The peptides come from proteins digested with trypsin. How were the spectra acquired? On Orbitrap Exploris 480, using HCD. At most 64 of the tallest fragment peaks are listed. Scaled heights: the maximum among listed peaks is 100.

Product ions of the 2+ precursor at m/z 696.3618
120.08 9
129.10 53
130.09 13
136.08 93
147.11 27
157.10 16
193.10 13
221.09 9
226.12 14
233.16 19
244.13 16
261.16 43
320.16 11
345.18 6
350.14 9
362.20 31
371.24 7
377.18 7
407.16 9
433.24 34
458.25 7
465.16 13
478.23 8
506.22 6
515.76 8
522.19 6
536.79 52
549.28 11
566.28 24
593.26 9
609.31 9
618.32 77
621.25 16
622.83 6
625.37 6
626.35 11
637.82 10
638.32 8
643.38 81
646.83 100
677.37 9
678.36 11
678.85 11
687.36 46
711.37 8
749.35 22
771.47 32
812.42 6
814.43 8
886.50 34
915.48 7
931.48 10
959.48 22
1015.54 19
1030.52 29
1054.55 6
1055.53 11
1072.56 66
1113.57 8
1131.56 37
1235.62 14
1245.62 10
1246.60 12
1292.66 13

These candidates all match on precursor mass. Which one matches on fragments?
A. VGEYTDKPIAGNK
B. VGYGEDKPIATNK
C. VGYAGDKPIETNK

Choose B, VGYGEDKPIATNK.

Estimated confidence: 0.99
Annotation: 129.10 a2; 130.09 y1-NH3; 136.08 imm Y; 147.11 y1; 157.10 b2; 193.10 GY-CO internal; 221.09 GY internal; 244.13 y2-NH3; 261.16 y2; 320.16 b3; 345.18 y3-NH3; 350.14 YGE internal; 362.20 y3; 377.18 b4; 407.16 GYGE internal; 433.24 y4; 465.16 YGED internal; 478.23 a5; 506.22 b5; 515.76 b10^2+; 536.79 y10^2+; 566.28 b11^2+; 593.26 a6; 609.31 y11-H2O^2+; 618.32 y11^2+; 621.25 b6; 625.37 y6-H2O; 626.35 y6-NH3; 637.82 y12-H2O^2+; 638.32 y12-NH3^2+; 643.38 y6; 646.83 y12^2+; 687.36 parent-H2O^2+; 749.35 b7; 771.47 y7; 886.50 y8; 959.48 b9; 1015.54 y9; 1030.52 b10; 1054.55 y10-H2O; 1055.53 y10-NH3; 1072.56 y10; 1113.57 b11-H2O; 1131.56 b11; 1235.62 y11; 1245.62 b12; 1292.66 y12